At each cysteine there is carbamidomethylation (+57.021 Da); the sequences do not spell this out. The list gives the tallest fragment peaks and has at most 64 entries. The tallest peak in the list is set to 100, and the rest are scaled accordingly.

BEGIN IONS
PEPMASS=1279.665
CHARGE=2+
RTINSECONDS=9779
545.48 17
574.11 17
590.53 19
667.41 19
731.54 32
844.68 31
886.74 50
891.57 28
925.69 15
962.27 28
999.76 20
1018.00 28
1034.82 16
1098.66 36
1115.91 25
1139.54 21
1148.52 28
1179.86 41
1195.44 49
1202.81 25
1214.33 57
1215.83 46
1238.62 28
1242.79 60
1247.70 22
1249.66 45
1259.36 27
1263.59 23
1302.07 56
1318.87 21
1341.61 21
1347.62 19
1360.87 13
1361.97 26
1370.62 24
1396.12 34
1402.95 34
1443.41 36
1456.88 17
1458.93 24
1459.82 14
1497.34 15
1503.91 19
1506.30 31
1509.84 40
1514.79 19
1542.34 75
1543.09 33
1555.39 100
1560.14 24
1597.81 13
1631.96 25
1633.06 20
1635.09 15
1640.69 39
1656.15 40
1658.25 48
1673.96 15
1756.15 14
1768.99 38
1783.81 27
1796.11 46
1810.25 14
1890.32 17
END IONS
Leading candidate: (+43.01)-AMLEDIAVLTGGEVITEDLGLDLK 0.40
Labelled peaks: 545.48 y5, 886.74 y17(2+), 1139.54 b11-H2O, 1215.83 y11, 1458.93 y14, 1459.82 y14 M+1

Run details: This sample is of Bacillus subtilis subsp. subtilis str. 168 origin. Sample details: strain: 168 trp+; material: cells; extract: Lys-C digest; method: LTQ Orbitrap Elite, CID. Tandem mass spectra were obtained by CID. Fragment tolerance: 0.5 m/z.